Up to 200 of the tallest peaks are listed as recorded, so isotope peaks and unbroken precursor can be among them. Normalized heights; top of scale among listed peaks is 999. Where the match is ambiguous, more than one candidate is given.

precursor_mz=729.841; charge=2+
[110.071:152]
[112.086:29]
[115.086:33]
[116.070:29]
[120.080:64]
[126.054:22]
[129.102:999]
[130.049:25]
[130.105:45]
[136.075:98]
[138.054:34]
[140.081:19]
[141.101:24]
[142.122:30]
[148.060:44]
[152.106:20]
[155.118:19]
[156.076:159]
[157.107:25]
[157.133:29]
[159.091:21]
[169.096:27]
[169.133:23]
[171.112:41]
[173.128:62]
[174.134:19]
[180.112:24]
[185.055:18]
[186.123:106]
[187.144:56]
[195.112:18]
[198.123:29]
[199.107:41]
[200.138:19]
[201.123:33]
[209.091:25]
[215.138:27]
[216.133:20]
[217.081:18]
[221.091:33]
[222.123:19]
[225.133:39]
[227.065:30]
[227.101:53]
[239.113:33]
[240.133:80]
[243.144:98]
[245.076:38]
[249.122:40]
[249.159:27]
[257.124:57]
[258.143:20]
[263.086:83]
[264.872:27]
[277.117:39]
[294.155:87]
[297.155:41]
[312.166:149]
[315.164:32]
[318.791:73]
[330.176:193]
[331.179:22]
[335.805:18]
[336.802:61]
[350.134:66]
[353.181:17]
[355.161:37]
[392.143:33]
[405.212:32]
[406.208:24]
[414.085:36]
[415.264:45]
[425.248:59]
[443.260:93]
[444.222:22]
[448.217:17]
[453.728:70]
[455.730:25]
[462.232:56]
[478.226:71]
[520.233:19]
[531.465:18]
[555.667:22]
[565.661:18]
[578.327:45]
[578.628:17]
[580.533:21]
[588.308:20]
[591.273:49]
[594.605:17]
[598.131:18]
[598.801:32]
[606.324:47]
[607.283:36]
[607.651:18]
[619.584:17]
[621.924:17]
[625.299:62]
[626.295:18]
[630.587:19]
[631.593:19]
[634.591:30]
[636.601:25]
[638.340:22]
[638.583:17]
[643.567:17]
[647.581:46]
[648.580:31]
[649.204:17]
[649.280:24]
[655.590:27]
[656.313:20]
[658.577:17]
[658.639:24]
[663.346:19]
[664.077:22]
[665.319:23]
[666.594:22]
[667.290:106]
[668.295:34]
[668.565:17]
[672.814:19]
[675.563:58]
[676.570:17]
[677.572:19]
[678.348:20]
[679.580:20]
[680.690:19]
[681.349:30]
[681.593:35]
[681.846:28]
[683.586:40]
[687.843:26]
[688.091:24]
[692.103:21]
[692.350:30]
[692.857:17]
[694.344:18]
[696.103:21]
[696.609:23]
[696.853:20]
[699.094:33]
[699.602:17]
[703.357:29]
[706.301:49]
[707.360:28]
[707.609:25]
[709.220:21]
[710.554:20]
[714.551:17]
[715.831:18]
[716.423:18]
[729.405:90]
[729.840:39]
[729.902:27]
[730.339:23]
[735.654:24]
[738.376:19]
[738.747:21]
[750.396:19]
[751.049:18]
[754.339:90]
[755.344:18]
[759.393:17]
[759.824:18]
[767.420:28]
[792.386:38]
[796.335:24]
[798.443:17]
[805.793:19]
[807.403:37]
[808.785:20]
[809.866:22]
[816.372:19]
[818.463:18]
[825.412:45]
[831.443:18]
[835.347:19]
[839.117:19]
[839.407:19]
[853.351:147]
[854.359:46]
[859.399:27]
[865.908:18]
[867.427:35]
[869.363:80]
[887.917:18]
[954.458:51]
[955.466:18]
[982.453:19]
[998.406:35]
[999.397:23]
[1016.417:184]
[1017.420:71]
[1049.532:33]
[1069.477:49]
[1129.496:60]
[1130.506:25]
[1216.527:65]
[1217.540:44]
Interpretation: GGKSIYGEKFEDE (secure, 99%)
Formula: C64H95N15O24; Theoretical neutral mass: 1457.6674 Da; Cleavages seen: 9 of 12
Identified fragments: imm(F) at 120.080 | y1-H2O at 130.049 | imm(Y) at 136.075 | y1 at 148.060 | b3-H2O at 225.133 | b3 at 243.144 | y2-H2O at 245.076 | y2 at 263.086 | int. GEK-H2O at 297.155 | b4-H2O at 312.166 | int. GEK at 315.164 | b4 at 330.176 | b4 isotope at 331.179 | int. YGE at 350.134 | int. FED at 392.143 | int. EKF at 405.212 | a5 at 415.264 | b5-H2O at 425.248 | b5 at 443.260 | int. GEKF at 462.232 | int. YGEK at 478.226 | a6 at 578.327 | b6-H2O at 588.308 | b11²⁺ at 598.801 | b6 at 606.324 | y5-H2O at 649.280 | b12²⁺ at 656.313 | b7 at 663.346 | y5 at 667.290 | y5 isotope at 668.295 | y11²⁺ at 672.814 | precursor²⁺ at 729.840 | precursor²⁺ isotope at 730.339 | b8 at 792.386 | y6 at 796.335 | y7-H2O at 835.347 | y7 at 853.351 | y7 isotope at 854.359 | y8-H2O at 998.406 | y8-NH3 at 999.397 | y8 at 1016.417 | y8 isotope at 1017.420 | b10-H2O at 1049.532 | y9 at 1129.496 | y9 isotope at 1130.506 | y10 at 1216.527 | y10 isotope at 1217.540

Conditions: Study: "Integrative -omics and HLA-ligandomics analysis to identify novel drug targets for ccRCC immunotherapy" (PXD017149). Taxonomy: Homo sapiens. HLA ligandomics of clear cell renal cell carcinoma tumors, paired non-tumor kidney tissue and benign tissues was used to find tumor-exclusive HLA-presented peptides. These were intersected with ccRCC-enriched pathway genes from transcriptomics to propose immunotherapy targets. Conditions of this sample: material: tumor tissue; clinical group: clear cell renal cell carcinoma; extract: HLA class II peptides (Tü39 and L243 immunoprecipitation). The workflow contained no protease digestion step. Instrument: LTQ Orbitrap; fragmentation: HCD.